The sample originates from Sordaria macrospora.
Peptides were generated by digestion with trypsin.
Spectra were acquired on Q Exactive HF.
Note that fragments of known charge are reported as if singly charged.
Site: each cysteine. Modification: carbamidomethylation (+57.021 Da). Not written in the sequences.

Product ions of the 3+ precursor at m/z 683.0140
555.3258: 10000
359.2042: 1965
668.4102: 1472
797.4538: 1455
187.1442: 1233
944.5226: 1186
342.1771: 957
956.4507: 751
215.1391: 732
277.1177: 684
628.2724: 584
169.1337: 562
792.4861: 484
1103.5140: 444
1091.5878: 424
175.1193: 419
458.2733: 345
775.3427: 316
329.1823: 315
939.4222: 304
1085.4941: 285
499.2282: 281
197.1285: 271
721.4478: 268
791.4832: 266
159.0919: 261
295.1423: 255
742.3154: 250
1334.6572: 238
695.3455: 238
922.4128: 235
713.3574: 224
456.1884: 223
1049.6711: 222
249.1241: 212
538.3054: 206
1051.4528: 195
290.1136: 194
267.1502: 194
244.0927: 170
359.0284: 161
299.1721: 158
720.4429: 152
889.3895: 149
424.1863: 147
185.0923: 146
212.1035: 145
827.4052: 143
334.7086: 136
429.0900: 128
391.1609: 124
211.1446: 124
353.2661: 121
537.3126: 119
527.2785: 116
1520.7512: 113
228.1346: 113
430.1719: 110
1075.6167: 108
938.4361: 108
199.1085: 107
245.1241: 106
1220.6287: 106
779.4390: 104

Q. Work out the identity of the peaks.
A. 175.1193 (y1 +R), 359.2042 (y3 +PS), 458.2733 (y4 +V), 555.3258 (y5 +P), 668.4102 (y6 +L), 334.7086 (y6++), 797.4538 (y7 +E), 944.5226 (y8 +F), 1091.5878 (y9 +F), 1220.6287 (y10 +E), 1520.7512 (y12 +WN), 215.1391 (b2 +TL), 329.1823 (b3 +N), 527.2785 (b5 +PT), 713.3574 (b6 +W), 827.4052 (b7 +N), 956.4507 (b8 +E), 1103.5140 (b9 +F), 245.1241 (y2-NH3), 342.1771 (y3-NH3), 537.3126 (y5-H2O), 779.4390 (y7-H2O), 197.1285 (b2-H2O), 695.3455 (b6-H2O), 938.4361 (b8-H2O), 939.4222 (b8-NH3), 187.1442 (a2), 185.0923 (int PS), 199.1085 (int PT), 211.1446 (int LP), 212.1035 (int NP), 228.1346 (int LN), 244.0927 (int NE), 249.1241 (int EF-CO), 267.1502 (int FF-CO), 277.1177 (int EF), 295.1423 (int FF), 391.1609 (int NEF), 424.1863 (int EFF), 430.1719 (int WNE), 499.2282 (int NPTW), 628.2724 (int PTWNE), 775.3427 (int PTWNEF), 159.0919 (immonium W)

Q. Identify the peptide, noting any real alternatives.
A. TLNPTWNEFFELPVPSR 99%